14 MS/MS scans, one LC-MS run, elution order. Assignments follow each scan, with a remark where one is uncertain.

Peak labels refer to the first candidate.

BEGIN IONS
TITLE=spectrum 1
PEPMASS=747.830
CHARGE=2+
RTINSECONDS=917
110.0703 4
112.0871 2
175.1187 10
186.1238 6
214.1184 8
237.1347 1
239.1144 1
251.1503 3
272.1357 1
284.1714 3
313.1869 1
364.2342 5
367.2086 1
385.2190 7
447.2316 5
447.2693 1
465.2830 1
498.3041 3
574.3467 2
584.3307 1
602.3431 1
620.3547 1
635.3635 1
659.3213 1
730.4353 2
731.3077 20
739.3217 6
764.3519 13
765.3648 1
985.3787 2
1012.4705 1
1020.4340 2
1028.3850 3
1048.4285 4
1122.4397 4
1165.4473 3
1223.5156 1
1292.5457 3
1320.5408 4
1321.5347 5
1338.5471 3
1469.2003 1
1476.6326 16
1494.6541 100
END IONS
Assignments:
ion	m/z
y1 +R	175.1187
y4 +SAN	447.2316
y7 +STE	764.3519
b2 +NV	214.1184
b3 +V	313.1869
b7	731.3077
b10 +STE	1048.4285
b13 +SAN	1320.5408
y2-NH3	272.1357
y10-NH3	1028.3850
y11-NH3	1165.4473
a2	186.1238
a10	1020.4340
a13	1292.5457
precursor-NH3++	739.3217
precursor	1494.6541
Imm-H	110.0703
Imm-R-NH3	112.0871
b13 M+1	1321.5347
Shortlist:
1. NVVHGSDSTESANR, carrying a sodium ion in place of a proton (+21.982 Da) at an undetermined site, probability 40%
Observed mass: 1493.645 Da

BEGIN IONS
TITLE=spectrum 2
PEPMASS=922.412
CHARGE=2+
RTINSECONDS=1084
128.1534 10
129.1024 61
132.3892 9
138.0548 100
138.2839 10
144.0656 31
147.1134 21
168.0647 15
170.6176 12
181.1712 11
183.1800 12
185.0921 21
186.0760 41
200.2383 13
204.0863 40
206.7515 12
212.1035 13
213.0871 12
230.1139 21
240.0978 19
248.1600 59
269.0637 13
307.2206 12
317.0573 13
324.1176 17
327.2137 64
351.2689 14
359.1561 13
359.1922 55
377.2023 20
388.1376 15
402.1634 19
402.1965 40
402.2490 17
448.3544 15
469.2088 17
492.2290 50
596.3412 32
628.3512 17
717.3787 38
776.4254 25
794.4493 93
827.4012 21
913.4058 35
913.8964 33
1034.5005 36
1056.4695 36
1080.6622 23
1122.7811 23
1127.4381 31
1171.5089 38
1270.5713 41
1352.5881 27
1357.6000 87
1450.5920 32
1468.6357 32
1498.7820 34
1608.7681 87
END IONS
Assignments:
ion	m/z
y1 +K	147.1134
y2 +T	248.1600
y3 +E	377.2023
y4 +D	492.2290
y6 +PK	717.3787
y9 +ETS	1034.5005
y10 +D[Cation:Na]	1171.5089
y11 +V	1270.5713
y12 +S	1357.6000
b2 +QT	230.1139
b3 +E	359.1561
b10	1127.4381
b12 +PK	1352.5881
y1-H2O	129.1024
y3-H2O	359.1922
y13-NH3	1468.6357
b2-H2O	212.1035
b2-NH3	213.0871
b4-H2O	469.2088
b13-NH3	1450.5920
precursor-H2O++	913.4058
precursor-NH3++	913.8964
internal SP	185.0921
internal SVD[Cation:Na]	324.1176
Shortlist:
1. QTEQSVDETSPKDETK plus a sodium ion in place of a proton (+21.982 Da), site not determined, probability 90%
Observed mass: 1842.809 Da

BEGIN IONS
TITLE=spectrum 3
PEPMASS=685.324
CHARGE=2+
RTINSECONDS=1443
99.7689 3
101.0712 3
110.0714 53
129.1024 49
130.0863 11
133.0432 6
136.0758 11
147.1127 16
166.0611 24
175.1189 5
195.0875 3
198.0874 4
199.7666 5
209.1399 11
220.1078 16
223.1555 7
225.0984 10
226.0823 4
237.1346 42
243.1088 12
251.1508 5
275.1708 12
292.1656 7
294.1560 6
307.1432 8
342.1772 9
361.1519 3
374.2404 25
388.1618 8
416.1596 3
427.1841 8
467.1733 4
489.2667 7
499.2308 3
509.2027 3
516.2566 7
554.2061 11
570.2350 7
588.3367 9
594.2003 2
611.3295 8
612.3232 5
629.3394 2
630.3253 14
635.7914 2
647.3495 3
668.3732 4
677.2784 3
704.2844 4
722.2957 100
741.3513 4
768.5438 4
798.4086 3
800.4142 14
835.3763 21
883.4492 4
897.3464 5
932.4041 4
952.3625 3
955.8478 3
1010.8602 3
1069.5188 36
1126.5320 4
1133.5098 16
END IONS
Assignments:
ion	m/z
y1 +K	147.1127
y2 +C[Carbamidomethyl]	307.1432
y3 +C[Carbamidomethyl]	467.1733
y4 +S	554.2061
y6 +PA	722.2957
y7 +I	835.3763
y9 +YK	1126.5320
b2 +QN	243.1088
b5 +YKI	647.3495
y1-H2O	129.1024
y1-NH3	130.0863
y6-H2O	704.2844
b2-H2O	225.0984
b2-NH3	226.0823
b3-H2O	388.1618
b4-H2O	516.2566
b5-H2O	629.3394
b5-NH3	630.3253
b7-NH3	798.4086
a1	101.0712
internal PASC[Carbamidomethyl]	416.1596
Imm-C(cam)	133.0432
Imm-Y	136.0758
Shortlist:
1. QNYKIPASC[Carbamidomethyl]C[Carbamidomethyl]K via the M+1 peak, probability 99%
Observed mass: 1368.633 Da (M+1 peak)

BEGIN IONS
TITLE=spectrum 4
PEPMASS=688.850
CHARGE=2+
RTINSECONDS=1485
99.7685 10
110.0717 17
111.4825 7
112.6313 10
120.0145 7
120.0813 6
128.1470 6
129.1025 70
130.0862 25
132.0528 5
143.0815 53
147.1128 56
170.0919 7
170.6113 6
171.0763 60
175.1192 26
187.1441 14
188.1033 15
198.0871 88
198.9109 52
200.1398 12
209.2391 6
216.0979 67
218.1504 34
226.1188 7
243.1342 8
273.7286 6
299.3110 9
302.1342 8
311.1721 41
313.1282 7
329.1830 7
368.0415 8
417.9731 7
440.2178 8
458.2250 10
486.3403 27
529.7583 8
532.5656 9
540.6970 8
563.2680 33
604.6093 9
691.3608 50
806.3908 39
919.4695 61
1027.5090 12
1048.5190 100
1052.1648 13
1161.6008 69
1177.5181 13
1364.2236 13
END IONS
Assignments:
ion	m/z
y1 +K	147.1128
y2 +A	218.1504
y5 +SEE	563.2680
y6 +K	691.3608
y7 +D	806.3908
y8 +L	919.4695
y9 +E	1048.5190
y10 +I	1161.6008
b2 +[Carbamidomethyl]-GT	216.0979
b3 +I	329.1830
b4 +E	458.2250
y1-H2O	129.1025
y1-NH3	130.0862
y2-H2O	200.1398
b2-H2O	198.0871
b3-H2O	311.1721
b4-H2O	440.2178
a2	188.1033
internal IE	243.1342
Shortlist:
1. [Carbamidomethyl]-GTIELDKSEEAK, probability 55%
Observed mass: 1375.685 Da

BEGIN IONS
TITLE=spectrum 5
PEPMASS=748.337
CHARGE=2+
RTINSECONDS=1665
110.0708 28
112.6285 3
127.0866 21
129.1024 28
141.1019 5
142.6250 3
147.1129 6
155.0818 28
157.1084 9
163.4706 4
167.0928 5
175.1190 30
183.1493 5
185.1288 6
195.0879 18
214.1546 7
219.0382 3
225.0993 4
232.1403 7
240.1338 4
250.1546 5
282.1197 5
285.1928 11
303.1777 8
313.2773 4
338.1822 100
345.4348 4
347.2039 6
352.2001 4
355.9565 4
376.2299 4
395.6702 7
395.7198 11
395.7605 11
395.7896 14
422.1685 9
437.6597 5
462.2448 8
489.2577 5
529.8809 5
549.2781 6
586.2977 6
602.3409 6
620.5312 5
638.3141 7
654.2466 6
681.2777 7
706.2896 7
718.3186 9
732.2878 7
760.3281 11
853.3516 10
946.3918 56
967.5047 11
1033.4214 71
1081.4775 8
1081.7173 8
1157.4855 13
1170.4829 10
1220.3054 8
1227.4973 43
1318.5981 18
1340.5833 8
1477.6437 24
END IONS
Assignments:
ion	m/z
y1 +R	175.1190
y2 +Y	338.1822
y6	760.3281
y8 +GE	946.3918
y9 +S	1033.4214
y10 +H	1170.4829
y11 +G	1227.4973
y12 +I	1340.5833
b2 +GP	155.0818
b5 +IGH	462.2448
b6 +S	549.2781
b12	1157.4855
y1-H2O	157.1084
b3-H2O	250.1546
a2	127.0866
internal GH-CO	167.0928
internal GH	195.0879
internal HS	225.0993
internal GHS	282.1197
Imm-H	110.0708
Shortlist:
1. GPIGHSGEGYSDYR via the M+1 peak, probability 99%
Observed mass: 1494.659 Da (M+1 peak)

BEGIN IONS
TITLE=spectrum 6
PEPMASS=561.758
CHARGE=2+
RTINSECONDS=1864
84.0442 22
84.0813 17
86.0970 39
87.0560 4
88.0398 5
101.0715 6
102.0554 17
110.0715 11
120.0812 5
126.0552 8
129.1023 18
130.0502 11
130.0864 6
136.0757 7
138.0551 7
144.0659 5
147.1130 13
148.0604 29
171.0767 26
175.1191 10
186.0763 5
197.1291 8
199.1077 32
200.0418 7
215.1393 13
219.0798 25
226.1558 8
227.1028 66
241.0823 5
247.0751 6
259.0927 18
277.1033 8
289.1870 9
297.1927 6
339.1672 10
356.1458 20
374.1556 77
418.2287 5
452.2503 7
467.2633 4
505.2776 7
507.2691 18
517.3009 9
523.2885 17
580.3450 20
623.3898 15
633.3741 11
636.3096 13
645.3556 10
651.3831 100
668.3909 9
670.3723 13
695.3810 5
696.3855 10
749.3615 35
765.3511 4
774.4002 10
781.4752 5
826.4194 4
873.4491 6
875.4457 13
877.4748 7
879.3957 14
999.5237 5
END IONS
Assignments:
ion	m/z
y1 +K	147.1130
y3 +AA	289.1870
y4 +E	418.2287
y5 +V	517.3009
y6 +Q	645.3556
y7 +E	774.4002
y8 +T	875.4457
b2 +DM	247.0751
y1-H2O	129.1023
y1-NH3	130.0864
a1	88.0398
a2	219.0798
Imm-E-H2O	84.0442
Imm-K-NH3	84.0813
Imm-Q	101.0715
Imm-E	102.0554
Shortlist:
1. DMTEQVEAAK via the M+1 peak, probability 90%
Observed mass: 1121.501 Da (M+1 peak)

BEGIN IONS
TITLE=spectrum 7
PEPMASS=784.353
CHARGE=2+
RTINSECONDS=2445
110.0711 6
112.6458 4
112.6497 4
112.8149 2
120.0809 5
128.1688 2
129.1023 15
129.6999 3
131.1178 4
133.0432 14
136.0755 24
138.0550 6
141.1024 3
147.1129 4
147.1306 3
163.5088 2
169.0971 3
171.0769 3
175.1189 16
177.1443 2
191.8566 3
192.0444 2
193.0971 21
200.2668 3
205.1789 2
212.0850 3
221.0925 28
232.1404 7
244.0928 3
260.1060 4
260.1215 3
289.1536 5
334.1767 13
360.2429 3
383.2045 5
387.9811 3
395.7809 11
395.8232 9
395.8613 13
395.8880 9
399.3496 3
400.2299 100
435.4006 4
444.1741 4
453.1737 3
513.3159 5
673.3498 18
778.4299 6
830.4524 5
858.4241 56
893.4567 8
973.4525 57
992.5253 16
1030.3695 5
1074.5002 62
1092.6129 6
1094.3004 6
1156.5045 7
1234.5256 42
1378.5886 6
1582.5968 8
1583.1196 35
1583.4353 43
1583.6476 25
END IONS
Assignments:
ion	m/z
y1 +R	175.1189
y2 +G	232.1404
y4 +PA	400.2299
y5 +I	513.3159
y6 +C[Carbamidomethyl]	673.3498
y8 +GQ	858.4241
y9 +N[Deamidated]	973.4525
y10 +T	1074.5002
y11 +C[Carbamidomethyl]	1234.5256
b2 +GY	221.0925
b3 +L	334.1767
y4-NH3	383.2045
a2	193.0971
internal PA-CO	141.1024
internal PA	169.0971
Imm-C(cam)	133.0432
Imm-Y	136.0755
Shortlist:
1. GYLC[Carbamidomethyl]TN[Deamidated]GQC[Carbamidomethyl]IPAGR, probability 99%
Observed mass: 1566.691 Da

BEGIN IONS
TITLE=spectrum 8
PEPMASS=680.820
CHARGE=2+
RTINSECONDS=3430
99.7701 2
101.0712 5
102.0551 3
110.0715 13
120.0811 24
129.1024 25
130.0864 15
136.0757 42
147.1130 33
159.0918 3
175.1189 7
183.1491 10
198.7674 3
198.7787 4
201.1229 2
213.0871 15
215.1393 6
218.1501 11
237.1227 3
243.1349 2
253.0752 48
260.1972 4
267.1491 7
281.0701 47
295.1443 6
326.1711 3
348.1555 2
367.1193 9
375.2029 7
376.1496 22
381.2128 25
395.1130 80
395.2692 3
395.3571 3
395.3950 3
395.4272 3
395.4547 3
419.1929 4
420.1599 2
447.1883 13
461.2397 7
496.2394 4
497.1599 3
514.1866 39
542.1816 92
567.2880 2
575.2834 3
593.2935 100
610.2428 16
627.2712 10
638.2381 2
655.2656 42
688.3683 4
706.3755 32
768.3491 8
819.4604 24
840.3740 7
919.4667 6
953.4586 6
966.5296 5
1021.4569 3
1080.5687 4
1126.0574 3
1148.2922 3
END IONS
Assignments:
ion	m/z
y1 +K	147.1130
y2 +A	218.1501
y3 +Y	381.2128
y4 +D	496.2394
y5 +P	593.2935
y6 +L	706.3755
y7 +L	819.4604
y8 +F	966.5296
y9 +N	1080.5687
b2 +C[Pyro-carbamidomethyl]H	281.0701
b3 +N	395.1130
b4 +F	542.1816
b5 +L	655.2656
b6 +L	768.3491
y1-H2O	129.1024
y1-NH3	130.0864
y2-NH3	201.1229
y5-H2O	575.2834
y6-H2O	688.3683
b5-NH3	638.2381
a2	253.0752
a3	367.1193
a4	514.1866
a5	627.2712
internal PD	213.0871
internal LPD	326.1711
internal NFL	375.2029
internal PDY	376.1496
internal PDYA	447.1883
Imm-H	110.0715
Imm-F	120.0811
Imm-Y	136.0757
Shortlist:
1. C[Pyro-carbamidomethyl]HNFLLPDYAK, probability 75%
Observed mass: 1359.625 Da

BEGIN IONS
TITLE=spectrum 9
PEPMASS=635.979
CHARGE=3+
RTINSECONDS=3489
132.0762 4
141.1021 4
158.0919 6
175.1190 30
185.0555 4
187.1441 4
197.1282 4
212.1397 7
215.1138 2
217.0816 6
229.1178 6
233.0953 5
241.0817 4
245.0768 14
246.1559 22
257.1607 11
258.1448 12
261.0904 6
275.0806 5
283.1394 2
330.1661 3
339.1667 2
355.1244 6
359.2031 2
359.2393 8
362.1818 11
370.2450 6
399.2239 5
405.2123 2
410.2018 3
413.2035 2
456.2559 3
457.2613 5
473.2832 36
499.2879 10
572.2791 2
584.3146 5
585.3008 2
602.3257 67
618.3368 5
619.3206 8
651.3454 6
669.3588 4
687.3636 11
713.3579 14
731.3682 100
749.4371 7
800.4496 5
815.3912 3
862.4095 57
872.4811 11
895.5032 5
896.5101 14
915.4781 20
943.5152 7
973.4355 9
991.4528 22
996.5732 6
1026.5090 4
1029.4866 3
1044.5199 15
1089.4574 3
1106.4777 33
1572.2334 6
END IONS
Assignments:
ion	m/z
y1 +R	175.1190
y2 +A	246.1559
y3 +L	359.2393
y4 +N	473.2832
y5 +E	602.3257
y6 +E	731.3682
y7 +M	862.4095
y8 +E	991.4528
y9 +D	1106.4777
b2 +[Carbamidomethyl]-AK	257.1607
b3 +L	370.2450
b4 +E	499.2879
b6 +ST	687.3636
b7 +L	800.4496
b8 +D	915.4781
b9 +E	1044.5199
y1-NH3	158.0919
y4-NH3	456.2559
y5-H2O	584.3146
y5-NH3	585.3008
y6-H2O	713.3579
y8-H2O	973.4355
y9-NH3	1089.4574
b6-H2O	669.3588
b9-H2O	1026.5090
internal ES	217.0816
internal LD	229.1178
internal EM-CO	233.0953
internal DE	245.0768
internal EM	261.0904
internal LES	330.1661
Shortlist:
1. [Carbamidomethyl]-AKLESTLDEMEENLAR, probability 70%
Observed mass: 1904.915 Da

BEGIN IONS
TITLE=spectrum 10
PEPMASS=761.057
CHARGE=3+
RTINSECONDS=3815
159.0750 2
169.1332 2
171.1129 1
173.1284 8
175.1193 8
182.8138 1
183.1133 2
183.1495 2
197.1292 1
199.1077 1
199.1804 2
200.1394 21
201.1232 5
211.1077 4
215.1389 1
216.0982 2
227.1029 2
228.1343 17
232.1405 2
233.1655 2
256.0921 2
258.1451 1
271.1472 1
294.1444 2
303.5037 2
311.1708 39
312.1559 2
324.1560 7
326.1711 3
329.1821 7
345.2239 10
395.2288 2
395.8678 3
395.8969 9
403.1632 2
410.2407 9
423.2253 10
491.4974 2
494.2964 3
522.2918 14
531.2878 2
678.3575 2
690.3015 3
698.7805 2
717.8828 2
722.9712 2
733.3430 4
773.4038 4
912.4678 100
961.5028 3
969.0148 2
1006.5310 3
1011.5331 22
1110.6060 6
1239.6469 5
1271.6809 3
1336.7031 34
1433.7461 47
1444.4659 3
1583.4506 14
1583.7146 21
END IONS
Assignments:
ion	m/z
y1 +R	175.1193
y3 +VA	345.2239
y5 +AD	531.2878
y6 +F	678.3575
y8 +PH	912.4678
y9 +V	1011.5331
y10 +V	1110.6060
y11 +E	1239.6469
y12 +P	1336.7031
y13 +P	1433.7461
b2 +NL	228.1343
b3 +T	329.1821
b2-NH3	211.1077
b3-H2O	311.1708
b3-NH3	312.1559
b4-H2O	410.2407
a2	200.1394
internal GT	159.0750
internal VP-CO	169.1332
internal VA	171.1129
internal TV-CO	173.1284
internal TV-H2O	183.1133
internal VP	197.1292
internal TP	199.1077
internal TV	201.1232
internal LT	215.1389
internal PE	227.1029
internal PPE	324.1560
internal PEV	326.1711
internal PPEV	423.2253
internal PPEVV	522.2918
Shortlist:
1. NLTVFN[Deamidated]GTPPEVVPHFADVAR, probability 90%
Observed mass: 2280.149 Da

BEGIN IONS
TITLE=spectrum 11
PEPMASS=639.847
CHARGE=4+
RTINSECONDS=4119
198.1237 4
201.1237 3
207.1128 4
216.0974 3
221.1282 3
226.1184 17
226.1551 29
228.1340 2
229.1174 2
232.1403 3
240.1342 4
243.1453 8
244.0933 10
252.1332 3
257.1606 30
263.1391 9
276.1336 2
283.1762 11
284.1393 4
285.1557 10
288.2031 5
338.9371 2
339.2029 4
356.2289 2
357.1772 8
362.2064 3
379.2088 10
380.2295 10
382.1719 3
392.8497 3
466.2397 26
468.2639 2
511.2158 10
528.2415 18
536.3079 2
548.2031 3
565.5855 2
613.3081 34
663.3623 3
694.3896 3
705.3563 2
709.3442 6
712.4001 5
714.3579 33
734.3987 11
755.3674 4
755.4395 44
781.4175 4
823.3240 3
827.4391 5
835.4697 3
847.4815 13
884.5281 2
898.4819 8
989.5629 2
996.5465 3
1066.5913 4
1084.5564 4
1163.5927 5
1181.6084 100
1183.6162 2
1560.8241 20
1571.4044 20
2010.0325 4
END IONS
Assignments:
ion	m/z
y2 +GR	232.1403
y3 +F	379.2088
y4 +S	466.2397
y5 +F	613.3081
y6 +T	714.3579
y7 +L	827.4391
y8 +A	898.4819
y9 +W	1084.5564
y10 +P	1181.6084
y14	1560.8241
b2 +[Carbamidomethyl]-NL	285.1557
b4 +NE	528.2415
b6 +IN	755.3674
b8 +KI	996.5465
y10-H2O	1163.5927
b3-NH3	382.1719
b4-NH3	511.2158
a2	257.1606
internal NE-CO	216.0974
internal PK	226.1551
internal LN	228.1340
internal NK	243.1453
internal NE	244.0933
internal PGP	252.1332
internal GPK	283.1762
internal PW	284.1393
internal INK	356.2289
internal LNE	357.1772
internal LTF	362.2064
internal PGPK	380.2295
internal PWAL	468.2639
internal PGPKPW	663.3623
Shortlist:
1. [Carbamidomethyl]-NLNEINKIPGPKPWALTFSFGR, probability 70%
Observed mass: 2555.359 Da

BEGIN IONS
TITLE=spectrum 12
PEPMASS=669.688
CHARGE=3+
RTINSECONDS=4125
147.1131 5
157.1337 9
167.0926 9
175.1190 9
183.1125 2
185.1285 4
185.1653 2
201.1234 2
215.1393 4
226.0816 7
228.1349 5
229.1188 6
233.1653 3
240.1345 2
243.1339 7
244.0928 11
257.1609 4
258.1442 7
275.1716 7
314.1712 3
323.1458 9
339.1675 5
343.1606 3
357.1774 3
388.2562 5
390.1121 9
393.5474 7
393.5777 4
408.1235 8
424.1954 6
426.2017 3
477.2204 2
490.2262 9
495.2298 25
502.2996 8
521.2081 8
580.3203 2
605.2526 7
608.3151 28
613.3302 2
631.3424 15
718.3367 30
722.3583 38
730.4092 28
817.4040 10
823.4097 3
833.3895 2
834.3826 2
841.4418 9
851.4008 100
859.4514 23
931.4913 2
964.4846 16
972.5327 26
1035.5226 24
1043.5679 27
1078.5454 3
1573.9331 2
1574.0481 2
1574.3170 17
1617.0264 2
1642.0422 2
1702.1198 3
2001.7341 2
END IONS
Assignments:
ion	m/z
y1 +K	147.1131
y2 +Q	275.1716
y3 +L	388.2562
y4 +N	502.2996
y5 +E	631.3424
y6 +V	730.4092
y7 +E	859.4514
y8 +L	972.5327
y9 +A	1043.5679
b2 +[Carbamidomethyl]-HQ	323.1458
b3 +T	424.1954
b4 +A	495.2298
b5 +L	608.3151
b6 +N	722.3583
b7 +E	851.4008
b7++	426.2017
b8 +L	964.4846
b9 +A	1035.5226
y2-H2O	257.1609
y2-NH3	258.1442
y5-H2O	613.3302
y7-H2O	841.4418
b4-H2O	477.2204
b7-H2O	833.3895
b7-NH3	834.3826
a1	167.0926
a5	580.3203
a7	823.4097
internal AL-CO	157.1337
internal AL	185.1285
internal EV-CO	201.1234
internal EL-CO	215.1393
internal NE-H2O	226.0816
internal LN	228.1349
internal EV	229.1188
internal EL	243.1339
internal NE	244.0928
internal ELA	314.1712
internal LNE-H2O	339.1675
internal VEN	343.1606
internal LNE	357.1774
Shortlist:
1. [Carbamidomethyl]-HQTALNELALEVENLQK, probability 65%
2. H[Carbamidomethyl]QTALNELALEVENLQK, probability 10%
Positional isomers that this scan does not fully resolve.
Observed mass: 2006.042 Da

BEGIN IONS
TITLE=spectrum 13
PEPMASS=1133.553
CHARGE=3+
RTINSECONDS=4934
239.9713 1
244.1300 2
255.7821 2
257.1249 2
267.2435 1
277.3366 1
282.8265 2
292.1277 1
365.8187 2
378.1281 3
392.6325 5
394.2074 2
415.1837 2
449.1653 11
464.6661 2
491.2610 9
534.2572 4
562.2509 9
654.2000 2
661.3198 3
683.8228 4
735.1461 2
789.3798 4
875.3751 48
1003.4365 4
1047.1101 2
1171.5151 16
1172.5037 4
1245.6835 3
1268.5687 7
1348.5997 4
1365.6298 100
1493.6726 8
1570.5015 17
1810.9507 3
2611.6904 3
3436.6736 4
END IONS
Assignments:
ion	m/z
y7	875.3751
y8 +Q	1003.4365
y10 +PA	1171.5151
y11 +P	1268.5687
y12 +P	1365.6298
y14 +GA	1493.6726
b4	449.1653
b5 +I	562.2509
b6 +V	661.3198
b7 +Q	789.3798
y12-NH3	1348.5997
a5	534.2572
internal QQ	257.1249
internal YQ	292.1277
internal FDD	378.1281
internal PPAQ	394.2074
internal PPPAQ	491.2610
Shortlist:
1. AFDDIVQPIISSLYQQSGAPPPAQPETERDE, probability 90%
Observed mass: 3397.637 Da; Peptide ends: one end was not made by the enzyme

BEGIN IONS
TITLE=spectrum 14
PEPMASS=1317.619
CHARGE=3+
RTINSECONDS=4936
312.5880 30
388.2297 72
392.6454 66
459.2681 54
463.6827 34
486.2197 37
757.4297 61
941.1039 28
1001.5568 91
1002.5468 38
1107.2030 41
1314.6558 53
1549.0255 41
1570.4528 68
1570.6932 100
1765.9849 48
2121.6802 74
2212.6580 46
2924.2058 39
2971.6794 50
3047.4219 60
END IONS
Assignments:
ion	m/z
y4	388.2297
y5 +A	459.2681
y8 +ANL	757.4297
y10 +PF	1001.5568
b4	486.2197
Shortlist:
1. DIQEPIM[Oxidation]DAASSIGSSLSGNQSNGNSEQNPFANLAGGVR via the M+2 peak, probability 40%
2. DIQEP[Oxidation]IMDAASSIGSSLSGNQSNGNSEQNPFANLAGGVR via the M+2 peak, probability 10%
3. DIQEPIM[Oxidation]DAASSIGSSLSGNQSN[Deamidated]GNSEQNPFANLAGGVR via the M+1 peak, probability 5%
Observed mass: 3949.835 Da (M+2 peak)

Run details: Species: Schistosoma mansoni. Adult worms perfused from mice at 45 days, fixed in RNAlater, microdissected; sonicated, RapiGest denaturation, reduction/alkylation, trypsin digestion; nano-LC-MS/MS DDA on Q Exactive HF, Orbitrap Fusion (CID/HCD) or Q Exactive (geLC). Sample details: material: esophageal fragment; time: adult, 45 days after mouse infection. Cleaved with trypsin.